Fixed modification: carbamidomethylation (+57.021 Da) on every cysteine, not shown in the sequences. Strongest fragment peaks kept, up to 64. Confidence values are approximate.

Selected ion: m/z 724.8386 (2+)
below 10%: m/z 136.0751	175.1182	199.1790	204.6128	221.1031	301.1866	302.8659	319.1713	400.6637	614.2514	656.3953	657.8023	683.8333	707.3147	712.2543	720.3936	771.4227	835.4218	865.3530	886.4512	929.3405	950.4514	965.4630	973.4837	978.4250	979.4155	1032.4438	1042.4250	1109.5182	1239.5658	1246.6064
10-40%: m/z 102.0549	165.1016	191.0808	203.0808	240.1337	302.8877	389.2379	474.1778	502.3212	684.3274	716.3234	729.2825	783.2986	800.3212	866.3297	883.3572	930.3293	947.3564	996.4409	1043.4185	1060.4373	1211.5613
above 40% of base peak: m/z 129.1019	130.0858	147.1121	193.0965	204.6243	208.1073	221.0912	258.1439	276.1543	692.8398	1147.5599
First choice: no confident match
Measured neutral mass: 1447.663 Da

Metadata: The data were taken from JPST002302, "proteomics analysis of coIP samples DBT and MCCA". The sample was taken from Mus musculus. Experimental condition: genotype: wild type; treatment: anti-MCCA antibody pull-down. Peptides were produced with trypsin as the protease. Tandem mass spectra were obtained on Q Exactive by means of HCD fragmentation.